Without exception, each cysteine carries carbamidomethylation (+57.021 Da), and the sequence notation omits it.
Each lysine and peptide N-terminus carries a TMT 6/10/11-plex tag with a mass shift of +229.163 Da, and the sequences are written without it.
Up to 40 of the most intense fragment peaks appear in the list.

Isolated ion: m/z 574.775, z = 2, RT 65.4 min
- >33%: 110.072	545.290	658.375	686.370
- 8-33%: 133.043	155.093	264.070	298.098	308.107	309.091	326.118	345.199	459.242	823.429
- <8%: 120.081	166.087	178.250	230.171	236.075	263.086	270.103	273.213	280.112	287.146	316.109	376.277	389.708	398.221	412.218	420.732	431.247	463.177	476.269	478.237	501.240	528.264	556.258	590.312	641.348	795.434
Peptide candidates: {"DNNLHCF": "fairly high"}
Cleavages seen: 5 of 6 | From protein: Transcriptional regulator, XRE family (Dhaf_1696, B8FPS8) | Residues: 280-286 | Protein's organism: Desulfitobacterium hafniense | Residues whose order the peaks leave open: N3-L4
Annotated peaks:
110.07  immonium H
686.37  b(4)
658.38  a(4)
545.29  a(3)
459.24  b(2)
326.12  y(2)
133.04  immonium C(cam)
345.20  b(1)
308.11  y(2)-H2O
298.10  int(HC)
823.43  b(5)
795.43  a(5)
230.17  whole tag
463.18  y(3)
412.22  b(5)++
431.25  a(2)
166.09  y(1)
120.08  immonium F
556.26  b(3)-NH3
270.10  int(HC-CO)

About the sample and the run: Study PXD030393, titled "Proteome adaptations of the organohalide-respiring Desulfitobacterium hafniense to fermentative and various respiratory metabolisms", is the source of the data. Biological source: Desulfitobacterium hafniense DCB-2. Sample details: strain: DCB-2; material: cells; extract: OFF-Gel peptide fraction; fraction: 04. Digestion enzyme: trypsin. Instrument = Orbitrap Fusion Lumos; fragmentation = HCD.